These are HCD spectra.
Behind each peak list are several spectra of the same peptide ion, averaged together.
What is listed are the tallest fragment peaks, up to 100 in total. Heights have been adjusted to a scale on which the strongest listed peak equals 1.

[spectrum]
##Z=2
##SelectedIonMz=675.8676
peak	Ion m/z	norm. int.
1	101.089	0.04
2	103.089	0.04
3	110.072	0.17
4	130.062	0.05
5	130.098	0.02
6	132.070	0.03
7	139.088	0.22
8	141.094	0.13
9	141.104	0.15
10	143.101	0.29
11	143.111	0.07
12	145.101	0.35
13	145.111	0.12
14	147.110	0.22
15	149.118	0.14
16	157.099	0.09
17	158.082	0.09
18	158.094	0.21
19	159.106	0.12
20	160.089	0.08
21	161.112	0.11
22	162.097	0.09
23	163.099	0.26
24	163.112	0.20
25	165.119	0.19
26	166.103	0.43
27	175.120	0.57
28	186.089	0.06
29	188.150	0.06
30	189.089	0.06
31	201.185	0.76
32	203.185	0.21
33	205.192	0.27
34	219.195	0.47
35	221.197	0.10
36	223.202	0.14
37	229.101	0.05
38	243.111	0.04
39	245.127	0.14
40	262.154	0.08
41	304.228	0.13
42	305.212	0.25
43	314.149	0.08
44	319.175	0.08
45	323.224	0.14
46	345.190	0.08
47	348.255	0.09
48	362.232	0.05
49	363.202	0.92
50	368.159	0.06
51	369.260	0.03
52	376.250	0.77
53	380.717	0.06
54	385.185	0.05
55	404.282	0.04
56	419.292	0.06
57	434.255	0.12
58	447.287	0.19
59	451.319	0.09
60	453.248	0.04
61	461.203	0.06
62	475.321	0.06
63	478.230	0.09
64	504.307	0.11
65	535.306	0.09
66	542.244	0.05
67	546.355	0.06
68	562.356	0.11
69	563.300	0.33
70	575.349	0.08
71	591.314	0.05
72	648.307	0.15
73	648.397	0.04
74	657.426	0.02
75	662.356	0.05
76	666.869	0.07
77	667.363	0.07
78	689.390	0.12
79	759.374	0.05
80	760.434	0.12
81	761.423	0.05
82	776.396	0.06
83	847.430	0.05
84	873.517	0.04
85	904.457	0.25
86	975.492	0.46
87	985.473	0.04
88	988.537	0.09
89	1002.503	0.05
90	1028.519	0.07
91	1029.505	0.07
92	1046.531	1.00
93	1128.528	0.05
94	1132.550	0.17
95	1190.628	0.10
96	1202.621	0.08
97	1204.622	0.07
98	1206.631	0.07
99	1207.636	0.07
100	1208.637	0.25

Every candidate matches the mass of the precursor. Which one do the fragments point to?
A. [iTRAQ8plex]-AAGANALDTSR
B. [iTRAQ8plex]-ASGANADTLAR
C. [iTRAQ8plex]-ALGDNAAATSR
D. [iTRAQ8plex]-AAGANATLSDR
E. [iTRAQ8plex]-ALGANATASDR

[iTRAQ8plex]-AAGANALDTSR, listed as A. Compare the matched b and y ions: 18 for A, 4 for B, 7 for C, 13 for D and 4 for E.

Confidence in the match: confident
Peak assignments:
158.094  y1-NH3
175.120  y1
243.111  internal GAN
245.127  y2-NH3
262.154  y2
305.212  tag ion
314.149  internal AGAN
345.190  y3-H2O
348.255  a1
363.202  y3
376.250  b1
419.292  a2
447.287  b2
461.203  y4-NH3
478.230  y4
504.307  b3
575.349  b4
591.314  y5
662.356  y6
666.869  parent-H2O^2
667.363  parent-NH3^2
689.390  b5
759.374  y7-NH3
760.434  b6
776.396  y7
847.430  y8
873.517  b7
904.457  y9
975.492  y10
988.537  b8